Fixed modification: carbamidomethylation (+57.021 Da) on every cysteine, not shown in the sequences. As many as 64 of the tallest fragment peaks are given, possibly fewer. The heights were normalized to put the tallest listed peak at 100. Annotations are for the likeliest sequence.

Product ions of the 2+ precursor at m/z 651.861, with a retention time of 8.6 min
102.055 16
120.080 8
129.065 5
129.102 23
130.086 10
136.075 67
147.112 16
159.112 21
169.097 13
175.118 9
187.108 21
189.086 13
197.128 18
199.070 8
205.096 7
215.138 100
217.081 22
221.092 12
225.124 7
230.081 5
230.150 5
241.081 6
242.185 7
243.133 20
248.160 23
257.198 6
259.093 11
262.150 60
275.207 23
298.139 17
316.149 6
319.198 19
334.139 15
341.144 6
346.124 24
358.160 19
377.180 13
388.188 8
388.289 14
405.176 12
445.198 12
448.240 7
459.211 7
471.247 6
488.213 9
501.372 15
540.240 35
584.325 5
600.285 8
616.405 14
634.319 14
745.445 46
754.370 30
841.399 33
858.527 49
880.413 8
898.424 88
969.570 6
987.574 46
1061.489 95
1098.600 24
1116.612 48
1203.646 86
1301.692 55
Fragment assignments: 147.112 = y1 +K; 275.207 = y2 +K; 388.289 = y3 +I; 501.372 = y4 +I; 616.405 = y5 +D; 745.445 = y6 +E; 858.527 = y7 +I; 987.574 = y8 +E; 1116.612 = y9 +E; 1203.646 = y10 +S; 187.108 = b2 +VS; 316.149 = b3 +E; 129.102 = y1-H2O; 130.086 = y1-NH3; 257.198 = y2-H2O; 969.570 = y8-H2O; 1098.600 = y9-H2O; 169.097 = b2-H2O; 298.139 = b3-H2O; 159.112 = a2; 346.124 = internal SEE; 358.160 = internal IED; 459.211 = internal SEEI; 471.247 = internal IEDI; 102.055 = Imm-E
ID: VSEEIEDIIKK - 99%
Calculated monoisotopic mass: 1301.7078 Da
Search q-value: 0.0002
Neutral mass: 1301.707 Da
Order not shown by the fragments: none

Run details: Conditions of this sample: material: cells. The digest was prepared with trypsin. Mass spectrometer used: Orbitrap Fusion Lumos.